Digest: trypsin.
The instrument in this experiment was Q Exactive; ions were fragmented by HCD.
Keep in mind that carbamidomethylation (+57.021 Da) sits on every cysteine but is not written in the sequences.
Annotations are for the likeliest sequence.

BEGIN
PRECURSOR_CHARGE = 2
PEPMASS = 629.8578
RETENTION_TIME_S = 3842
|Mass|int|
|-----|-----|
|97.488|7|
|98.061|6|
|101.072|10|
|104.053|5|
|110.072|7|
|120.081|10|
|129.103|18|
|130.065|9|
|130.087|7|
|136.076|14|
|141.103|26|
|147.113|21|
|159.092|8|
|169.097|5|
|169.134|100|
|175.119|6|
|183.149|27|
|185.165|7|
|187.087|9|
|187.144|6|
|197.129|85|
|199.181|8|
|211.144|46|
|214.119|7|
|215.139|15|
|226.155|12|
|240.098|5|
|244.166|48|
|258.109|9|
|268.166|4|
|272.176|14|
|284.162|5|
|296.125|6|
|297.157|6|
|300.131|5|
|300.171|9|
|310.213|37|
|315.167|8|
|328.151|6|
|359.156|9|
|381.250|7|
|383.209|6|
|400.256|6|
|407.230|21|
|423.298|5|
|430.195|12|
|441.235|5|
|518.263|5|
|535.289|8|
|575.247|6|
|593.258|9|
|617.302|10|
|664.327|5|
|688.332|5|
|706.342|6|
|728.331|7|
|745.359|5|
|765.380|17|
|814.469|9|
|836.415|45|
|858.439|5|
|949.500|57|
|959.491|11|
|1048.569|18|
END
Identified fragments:
147.11  y1
244.17  y2
407.23  y3
535.29  y4
664.33  y5
765.38  y6
836.42  y7
949.50  y8
1048.57  y9
211.14  b2
310.21  b3
423.30  b4
129.10  y1-H2O
130.09  y1-NH3
226.16  y2-H2O
518.26  y4-NH3
183.15  a2
169.13  PV-CO internal
197.13  PV internal
240.10  EQ-H2O internal
258.11  EQ internal
359.16  TEQ internal
381.25  PVIA internal
430.20  ATEQ internal
101.07  Imm-Q
136.08  Imm-Y
Best hit: IPVIATEQYPK, 99%
Modified residues: none; Formula: C59H95N13O17; Calculated monoisotopic mass: 1257.6969 Da; Precursor error: +3.3 ppm; Share of listed intensity explained: 69%; Backbone bonds with an ion: 9 of 10; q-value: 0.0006; Neutral mass: 1257.701 Da; Order not fixed by the main ion series: I1-P2